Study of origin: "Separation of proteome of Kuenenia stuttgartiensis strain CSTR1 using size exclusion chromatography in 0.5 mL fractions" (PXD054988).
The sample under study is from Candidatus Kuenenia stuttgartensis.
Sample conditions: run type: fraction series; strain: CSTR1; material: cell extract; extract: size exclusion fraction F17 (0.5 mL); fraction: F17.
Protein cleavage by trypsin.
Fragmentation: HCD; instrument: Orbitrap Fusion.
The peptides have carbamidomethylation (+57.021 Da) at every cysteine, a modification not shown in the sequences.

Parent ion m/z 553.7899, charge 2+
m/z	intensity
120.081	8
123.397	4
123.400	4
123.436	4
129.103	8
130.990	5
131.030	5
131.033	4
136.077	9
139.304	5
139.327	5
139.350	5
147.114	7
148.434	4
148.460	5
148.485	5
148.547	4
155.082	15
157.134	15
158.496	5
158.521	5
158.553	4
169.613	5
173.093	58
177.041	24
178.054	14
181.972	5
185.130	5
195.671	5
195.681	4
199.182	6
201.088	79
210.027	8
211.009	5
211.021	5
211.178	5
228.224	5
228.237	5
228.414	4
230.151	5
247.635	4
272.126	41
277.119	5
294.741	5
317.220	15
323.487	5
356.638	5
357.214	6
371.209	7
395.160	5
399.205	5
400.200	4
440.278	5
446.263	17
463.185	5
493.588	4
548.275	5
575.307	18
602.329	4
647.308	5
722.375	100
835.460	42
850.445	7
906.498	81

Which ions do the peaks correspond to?
y6: 722.38
y8: 906.50
b2: 201.09
a2: 173.09
y7: 835.46
b3: 272.13
y5: 575.31
y4: 446.26
y3: 317.22
int. AI-CO: 157.13
immonium F: 120.08
y1-H2O: 129.10
y1: 147.11
int. AI: 185.13
int. FE: 277.12
int. FEEG: 463.19

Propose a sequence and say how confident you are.
* AEAIFEEGLK (confidence 99%)

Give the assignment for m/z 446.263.
m/z 446.263 = y4; the last 4 residues (EGLK), charge 1+.

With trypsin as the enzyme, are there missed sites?
No, none.

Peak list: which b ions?
b2 and b3.

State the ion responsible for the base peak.
The ion observed at m/z 722.375 is y6. It represents the last 6 residues (FEEGLK), charge 1+.